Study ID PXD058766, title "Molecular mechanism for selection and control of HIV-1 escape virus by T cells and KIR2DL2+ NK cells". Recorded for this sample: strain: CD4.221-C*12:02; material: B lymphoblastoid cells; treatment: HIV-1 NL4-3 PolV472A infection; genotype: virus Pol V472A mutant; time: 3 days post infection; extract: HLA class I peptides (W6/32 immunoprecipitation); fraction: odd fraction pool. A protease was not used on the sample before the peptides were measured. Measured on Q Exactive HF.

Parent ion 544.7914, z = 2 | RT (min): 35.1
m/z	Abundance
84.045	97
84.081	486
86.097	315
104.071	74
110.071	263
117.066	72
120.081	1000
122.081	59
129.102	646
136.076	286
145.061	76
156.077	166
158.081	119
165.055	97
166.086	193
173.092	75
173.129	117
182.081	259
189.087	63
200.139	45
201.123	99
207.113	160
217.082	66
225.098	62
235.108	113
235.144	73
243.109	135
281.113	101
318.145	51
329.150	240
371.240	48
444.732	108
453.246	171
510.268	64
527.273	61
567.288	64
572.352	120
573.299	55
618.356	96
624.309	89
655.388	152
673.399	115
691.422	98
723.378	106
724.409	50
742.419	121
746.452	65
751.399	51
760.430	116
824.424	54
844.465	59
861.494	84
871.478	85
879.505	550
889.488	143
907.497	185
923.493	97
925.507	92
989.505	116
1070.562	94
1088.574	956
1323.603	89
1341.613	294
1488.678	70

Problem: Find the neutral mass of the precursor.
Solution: Subtract 1.00728 from the m/z and multiply the result by 2: 1087.568 Da.

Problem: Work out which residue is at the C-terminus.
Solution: Phenylalanine [F].

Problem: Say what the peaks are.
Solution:
| m/z | ion |
|---|---|
| 166.086 | y1 |
| 281.113 | y2 |
| 751.399 | y6 |
| 444.732 | y7(2+) |
| 989.505 | y8 |
| 201.123 | b2 |
| 923.493 | b8 |
| 453.246 | b8-H2O(2+) |
| 173.129 | a2 |
| 1088.574 | prec |
| 84.045 | Imm-Q-NH3 |
| 84.081 | Imm-K-NH3 |
| 86.097 | Imm-L/I |
| 110.071 | Imm-H |
| 120.081 | Imm-F |

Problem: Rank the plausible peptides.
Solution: {"VTHKQLTDF": "probable"}
Likely interfering peptide: RSKTVTSFY, charge 2, m/z 544.79; its peaks: y1 182.081, y2 329.150, b5 572.352, b6 673.399, b7 760.430, b8 907.497